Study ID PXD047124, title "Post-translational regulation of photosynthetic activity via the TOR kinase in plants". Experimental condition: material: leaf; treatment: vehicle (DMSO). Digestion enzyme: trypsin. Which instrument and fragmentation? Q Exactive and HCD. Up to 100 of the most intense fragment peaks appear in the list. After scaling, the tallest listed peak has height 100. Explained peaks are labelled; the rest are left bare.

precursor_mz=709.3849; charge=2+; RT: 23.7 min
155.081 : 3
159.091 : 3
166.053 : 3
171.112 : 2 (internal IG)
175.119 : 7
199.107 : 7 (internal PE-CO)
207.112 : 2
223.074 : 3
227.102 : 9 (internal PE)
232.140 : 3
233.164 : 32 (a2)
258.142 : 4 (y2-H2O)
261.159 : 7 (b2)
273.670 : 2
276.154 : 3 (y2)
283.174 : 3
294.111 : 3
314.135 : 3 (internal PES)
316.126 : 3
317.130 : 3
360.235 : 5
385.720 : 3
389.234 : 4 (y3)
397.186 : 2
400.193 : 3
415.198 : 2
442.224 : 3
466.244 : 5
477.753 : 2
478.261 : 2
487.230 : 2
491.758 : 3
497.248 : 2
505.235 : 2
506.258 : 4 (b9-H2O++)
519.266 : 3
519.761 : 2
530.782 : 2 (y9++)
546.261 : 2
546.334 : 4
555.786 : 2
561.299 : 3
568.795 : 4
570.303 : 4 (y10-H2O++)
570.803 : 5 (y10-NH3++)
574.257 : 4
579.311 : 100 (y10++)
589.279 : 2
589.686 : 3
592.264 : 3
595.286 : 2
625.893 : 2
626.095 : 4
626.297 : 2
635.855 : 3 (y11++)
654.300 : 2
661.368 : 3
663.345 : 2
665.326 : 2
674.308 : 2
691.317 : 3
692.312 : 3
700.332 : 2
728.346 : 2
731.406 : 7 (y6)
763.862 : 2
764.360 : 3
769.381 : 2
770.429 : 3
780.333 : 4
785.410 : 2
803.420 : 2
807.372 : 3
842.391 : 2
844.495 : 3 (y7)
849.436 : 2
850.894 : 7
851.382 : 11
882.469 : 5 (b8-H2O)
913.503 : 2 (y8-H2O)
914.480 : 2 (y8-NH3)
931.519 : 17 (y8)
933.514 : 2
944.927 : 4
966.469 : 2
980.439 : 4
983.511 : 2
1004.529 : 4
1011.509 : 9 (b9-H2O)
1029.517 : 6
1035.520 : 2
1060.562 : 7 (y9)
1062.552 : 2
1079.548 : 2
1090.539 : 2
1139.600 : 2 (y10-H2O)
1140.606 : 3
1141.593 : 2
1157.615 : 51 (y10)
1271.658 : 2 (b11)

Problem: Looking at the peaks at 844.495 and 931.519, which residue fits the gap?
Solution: The match is serine (S): gap 87.024, residue mass 87.032.

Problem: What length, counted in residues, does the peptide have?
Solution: 12 residues.

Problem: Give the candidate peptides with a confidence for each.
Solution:
  FIPESIGREIEK - firm

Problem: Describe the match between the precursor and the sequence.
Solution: The m/z should be 709.3879 in theory, so the error is -4.3 ppm.

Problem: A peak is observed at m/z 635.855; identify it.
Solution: m/z 635.855 is due to y11++, that is, the last 11 residues (IPESIGREIEK), charge 2+.

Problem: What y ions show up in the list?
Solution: y2, y3, y6, y7, y8, y9, y10 and y11.